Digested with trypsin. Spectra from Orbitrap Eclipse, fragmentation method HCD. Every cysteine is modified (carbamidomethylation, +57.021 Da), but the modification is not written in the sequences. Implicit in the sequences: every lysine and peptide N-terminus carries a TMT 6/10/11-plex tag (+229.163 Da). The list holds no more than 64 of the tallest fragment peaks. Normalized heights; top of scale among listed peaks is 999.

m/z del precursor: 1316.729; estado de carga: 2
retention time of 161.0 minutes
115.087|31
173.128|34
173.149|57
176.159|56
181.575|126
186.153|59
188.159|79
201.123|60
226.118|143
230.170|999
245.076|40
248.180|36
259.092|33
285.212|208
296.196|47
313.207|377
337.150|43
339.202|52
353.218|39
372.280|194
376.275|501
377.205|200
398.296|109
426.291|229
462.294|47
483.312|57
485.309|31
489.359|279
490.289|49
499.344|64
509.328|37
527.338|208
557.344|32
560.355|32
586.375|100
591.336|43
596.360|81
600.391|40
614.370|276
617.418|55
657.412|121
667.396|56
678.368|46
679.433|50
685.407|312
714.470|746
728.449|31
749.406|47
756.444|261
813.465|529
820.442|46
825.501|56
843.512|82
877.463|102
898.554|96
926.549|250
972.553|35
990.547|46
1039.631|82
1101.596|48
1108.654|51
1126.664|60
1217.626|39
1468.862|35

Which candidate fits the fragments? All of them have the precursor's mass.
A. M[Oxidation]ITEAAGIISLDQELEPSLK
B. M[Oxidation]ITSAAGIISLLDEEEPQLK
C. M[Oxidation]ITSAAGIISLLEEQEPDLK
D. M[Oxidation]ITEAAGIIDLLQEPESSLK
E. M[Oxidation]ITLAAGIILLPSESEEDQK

B - M[Oxidation]ITSAAGIISLLDEEEPQLK. A count of matched b and y ions gives 5 for A, 15 for B, 10 for C, 5 for D and 5 for E.

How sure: 0.99
Identified fragments:
230.17: cleaved tag
339.20: internal-PQL
376.28: y(1)
377.21: b(1)
426.29: b(2)-CH4SO
462.29: a(2)
489.36: y(2)
490.29: b(2)
527.34: b(3)-CH4SO
591.34: b(3)
600.39: y(3)-NH3
614.37: b(4)-CH4SO
617.42: y(3)
678.37: b(4)
685.41: b(5)-CH4SO
714.47: y(4)
749.41: b(5)
756.44: b(6)-CH4SO
813.47: b(7)-CH4SO
820.44: b(6)
825.50: y(5)-H2O
843.51: y(5)
877.46: b(7)
926.55: b(8)-CH4SO
972.55: y(6)
990.55: b(8)
1039.63: b(9)-CH4SO
1101.60: y(7)
1126.66: b(10)-CH4SO